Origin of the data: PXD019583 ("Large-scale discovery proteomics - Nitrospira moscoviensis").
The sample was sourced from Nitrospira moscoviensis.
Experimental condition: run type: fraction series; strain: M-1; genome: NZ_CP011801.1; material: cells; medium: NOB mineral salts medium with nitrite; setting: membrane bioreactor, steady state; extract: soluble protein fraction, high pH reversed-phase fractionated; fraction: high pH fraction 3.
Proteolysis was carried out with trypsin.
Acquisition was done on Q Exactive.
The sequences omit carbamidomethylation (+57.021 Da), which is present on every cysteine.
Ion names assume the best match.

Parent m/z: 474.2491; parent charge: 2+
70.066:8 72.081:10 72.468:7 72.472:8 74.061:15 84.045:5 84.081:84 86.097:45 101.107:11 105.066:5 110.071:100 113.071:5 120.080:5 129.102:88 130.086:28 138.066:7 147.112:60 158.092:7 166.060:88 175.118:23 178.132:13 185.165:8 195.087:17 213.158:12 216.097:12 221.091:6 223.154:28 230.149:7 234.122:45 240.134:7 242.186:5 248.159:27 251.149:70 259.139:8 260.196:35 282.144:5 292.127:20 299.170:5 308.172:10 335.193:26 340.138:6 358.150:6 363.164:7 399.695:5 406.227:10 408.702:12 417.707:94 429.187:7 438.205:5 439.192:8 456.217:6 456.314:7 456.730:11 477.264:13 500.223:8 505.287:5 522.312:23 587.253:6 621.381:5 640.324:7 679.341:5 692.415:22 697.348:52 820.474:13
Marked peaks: 147.112 y_1 +K, 248.159 y_2 +T, 335.193 y_3 +S, 406.227 y_4 +A, 477.264 y_5 +A, 640.324 y_6 +Y, 697.348 y_7 +G, 417.707 y_8(2+) +H, 251.149 b_2 +IH, 308.172 b_3 +G, 129.102 y_1-H2O, 130.086 y_1-NH3, 230.149 y_2-H2O, 679.341 y_7-H2O, 408.702 y_8-H2O(2+), 223.154 a_2, 195.087 HG internal, 221.091 GY internal, 292.127 GYA internal, 358.150 HGY internal, 363.164 GYAA internal, 429.187 HGYA internal, 74.061 imm. T, 84.081 imm. K-NH3, 86.097 imm. L/I, 101.107 imm. K, 110.071 imm. H
Suggested sequence: IHGYAASTK (prob. 99%)
Mods: none
Molecular formula: C42H66N12O13
Calculated monoisotopic mass: 946.4872 Da
Bond coverage: 8 of 8
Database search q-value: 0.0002
From protein: C-methyltransferase (NITMOv2_3502, A0A0K2GGB2)
Protein positions: 329-337
Neutral mass: 946.484 Da
Residues whose order the peaks leave open: none
Apparently also in the isolation window: KQAVPLHR (2+, m/z 474.79): 175.118 y_1, 522.312 y_4, 621.381 y_5, 692.415 y_6, 820.474 y_7